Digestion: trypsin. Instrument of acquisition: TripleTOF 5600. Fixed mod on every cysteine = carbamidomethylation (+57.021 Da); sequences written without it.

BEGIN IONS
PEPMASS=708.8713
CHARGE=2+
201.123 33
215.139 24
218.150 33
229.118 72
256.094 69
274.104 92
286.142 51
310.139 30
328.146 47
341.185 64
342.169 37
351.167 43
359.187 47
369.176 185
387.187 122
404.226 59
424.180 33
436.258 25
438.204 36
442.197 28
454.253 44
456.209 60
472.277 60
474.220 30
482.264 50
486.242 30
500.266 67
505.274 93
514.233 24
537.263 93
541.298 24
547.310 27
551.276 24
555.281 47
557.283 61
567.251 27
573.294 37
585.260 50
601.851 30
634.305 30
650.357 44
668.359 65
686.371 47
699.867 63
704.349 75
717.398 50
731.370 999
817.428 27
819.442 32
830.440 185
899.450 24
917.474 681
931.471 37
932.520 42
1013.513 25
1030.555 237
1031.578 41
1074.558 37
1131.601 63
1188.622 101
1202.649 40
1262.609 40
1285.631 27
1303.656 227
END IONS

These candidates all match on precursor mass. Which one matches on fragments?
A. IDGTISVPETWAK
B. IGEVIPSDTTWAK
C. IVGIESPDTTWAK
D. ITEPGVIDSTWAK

IDGTISVPETWAK (A). b and y ions matched in the spectrum: 16 for A, 5 for B, 5 for C and 6 for D.

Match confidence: high
Matched peaks: 201.123 = a2+; 215.139 = internal TI; 218.150 = y2+; 229.118 = b2+; 256.094 = internal DGT-H2O; 274.104 = internal DGT; 286.142 = b3+; 369.176 = b4-H2O+; 387.187 = b4+; 404.226 = y3+; 472.277 = a5+; 482.264 = b5-H2O+; 500.266 = b5+; 505.274 = y4+; 514.233 = internal PETW; 668.359 = b7-H2O+; 686.371 = b7+; 699.867 = precursor-H2O++; 731.370 = y6+; 830.440 = y7+; 899.450 = y8-H2O+; 917.474 = y8+; 1013.513 = b10+; 1030.555 = y9+; 1131.601 = y10+; 1188.622 = y11+; 1285.631 = y12-H2O+; 1303.656 = y12+